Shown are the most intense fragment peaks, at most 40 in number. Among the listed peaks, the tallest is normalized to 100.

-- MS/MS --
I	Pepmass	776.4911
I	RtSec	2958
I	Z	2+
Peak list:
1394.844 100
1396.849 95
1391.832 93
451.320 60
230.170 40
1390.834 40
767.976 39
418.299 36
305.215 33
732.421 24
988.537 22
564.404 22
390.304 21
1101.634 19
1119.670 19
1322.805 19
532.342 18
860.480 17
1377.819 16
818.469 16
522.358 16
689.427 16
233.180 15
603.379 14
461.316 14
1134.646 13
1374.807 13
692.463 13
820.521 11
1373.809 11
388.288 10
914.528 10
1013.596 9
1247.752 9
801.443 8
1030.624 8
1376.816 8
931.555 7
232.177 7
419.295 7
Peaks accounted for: 305.22 -> intact tag; 451.32 -> y1; 461.32 -> b1; 522.36 -> y2; 689.43 -> b3; 767.98 -> prec-NH3++; 801.44 -> b4-NH3; 818.47 -> b4; 914.53 -> b5-NH3; 931.56 -> b5; 1013.60 -> b6-NH3; 1030.62 -> b6
Best match: [+304.2071]-RVEELVAK[+304.2071], probability 0.99
Precursor mass error: +2.3 ppm; Explained intensity: 24%; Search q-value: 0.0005; From protein: Arginine and glutamate-rich protein 1 (ARGLU1, Q9NWB6); Neutral mass: 1550.968 Da; Order taken from the database: V2-E3

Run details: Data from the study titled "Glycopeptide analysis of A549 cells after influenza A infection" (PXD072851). The protein sample was treated with trypsin for digestion. These are HCD spectra.